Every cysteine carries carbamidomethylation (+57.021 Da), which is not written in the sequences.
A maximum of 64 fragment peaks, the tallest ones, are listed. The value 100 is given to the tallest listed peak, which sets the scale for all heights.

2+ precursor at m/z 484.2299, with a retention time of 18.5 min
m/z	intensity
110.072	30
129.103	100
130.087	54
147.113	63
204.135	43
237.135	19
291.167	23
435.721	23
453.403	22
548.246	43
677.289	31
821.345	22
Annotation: 147.11 -> y1+, 204.14 -> y2+, 291.17 -> y3+, 548.25 -> b4+, 677.29 -> b5+, 821.35 -> b7+, 129.10 -> y1-H2O+, 130.09 -> y1-NH3+
Suggested sequence: ERFDESGK (almost certain)
Mods: none
Mass error: +4.7 ppm
Matched intensity: 80%
Bonds covered: 4 of 7
Precursor neutral mass: 966.445 Da

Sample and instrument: Taxon: Equus caballus. Conditions of this sample: material: synovial fluid; extract: ProteoMiner depleted. The digesting enzyme was trypsin. Which instrument? Q Exactive.